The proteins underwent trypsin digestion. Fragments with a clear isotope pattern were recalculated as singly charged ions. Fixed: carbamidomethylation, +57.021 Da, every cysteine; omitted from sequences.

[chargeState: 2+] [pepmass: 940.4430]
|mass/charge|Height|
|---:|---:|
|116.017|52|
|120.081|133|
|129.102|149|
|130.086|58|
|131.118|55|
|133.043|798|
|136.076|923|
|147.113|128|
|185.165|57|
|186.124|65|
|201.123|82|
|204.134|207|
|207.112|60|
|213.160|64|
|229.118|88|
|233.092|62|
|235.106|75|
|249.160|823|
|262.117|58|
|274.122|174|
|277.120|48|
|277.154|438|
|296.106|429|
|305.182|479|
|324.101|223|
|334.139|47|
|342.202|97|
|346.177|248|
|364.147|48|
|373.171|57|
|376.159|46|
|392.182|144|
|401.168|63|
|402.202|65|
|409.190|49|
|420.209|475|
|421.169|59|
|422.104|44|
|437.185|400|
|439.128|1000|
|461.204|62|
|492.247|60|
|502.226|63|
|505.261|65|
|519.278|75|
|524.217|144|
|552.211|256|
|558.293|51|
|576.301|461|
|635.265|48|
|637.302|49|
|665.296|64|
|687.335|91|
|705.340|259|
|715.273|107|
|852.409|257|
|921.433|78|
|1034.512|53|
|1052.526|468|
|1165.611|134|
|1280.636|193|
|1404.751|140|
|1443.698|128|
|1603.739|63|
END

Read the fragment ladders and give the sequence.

At charge 2+, a precursor m/z of 940.4430 gives a neutral mass of 1878.871 Da.

y ladder (C-terminus first), start = water + proton (19.018):
y1 147.113: +128.095 = K
y2 204.134: +57.021 = G
y3 305.182: +101.048 = T
y4 420.209: +115.027 = D
y5 519.278: +99.069 = V
y6 576.301: +57.023 = G
y7 705.340: +129.039 = E
y8 852.409: +147.069 = F
y10 1052.526: +200.117 = a gap consistent with L/I + S, or T + V
y11 1165.611: +113.085 = L/I
y12 1280.636: +115.025 = D
y13 1443.698: +163.062 = Y
y14 1603.739: +160.041 = C(+57.02)
Remaining mass between the last y ion and MH+: 276.14 = a gap consistent with L/I + Y

In the b series, reading runs from the N-terminus and begins at a proton (1.007):
b2 277.154: +276.147 = a gap consistent with L/I + Y
b3 437.185: +160.031 = C(+57.02)
b5 715.273: +278.088 = a gap consistent with D + Y, or M + M(+15.99)

These singly charged ions give only part of the sequence: [276.147 Da]CYDL[200.117 Da]FEGVDTGK. Mass does not tell L from I, so L stands for either.

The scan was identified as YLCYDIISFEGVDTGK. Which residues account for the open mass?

- YL: calculated 276.147, observed 276.147
- IS: calculated 200.116, observed 200.117
Total: 1878.871 Da calculated, 1878.871 Da from the precursor.

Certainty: 99%
What each peak is: 120.081 is immonium F; 129.102 is y1-H2O; 130.086 is y1-NH3; 133.043 is immonium C(cam); 136.076 is immonium Y; 147.113 is y1; 186.124 is y2-H2O; 201.123 is IS internal; 204.134 is y2; 207.112 is SF-CO internal; 229.118 is DI internal; 235.106 is SF internal; 249.160 is a2; 274.122 is LC internal; 277.120 is FE internal; 277.154 is b2; 296.106 is CY-CO internal; 305.182 is y3; 324.101 is CY internal; 334.139 is FEG internal; 342.202 is DII internal; 373.171 is GVDT internal; 392.182 is YDI internal; 401.168 is EGVD internal; 402.202 is y4-H2O; 409.190 is a3; 420.209 is y4; 421.169 is SFEG internal; 437.185 is b3; 439.128 is CYD internal; 519.278 is y5; 552.211 is LCYD internal; 558.293 is y6-H2O; 576.301 is y6; 687.335 is y7-H2O; 705.340 is y7; 715.273 is b5; 852.409 is y8; 921.433 is y9-H2O; 1034.512 is y10-H2O; 1052.526 is y10; 1165.611 is y11; 1280.636 is y12; 1443.698 is y13; 1603.739 is y14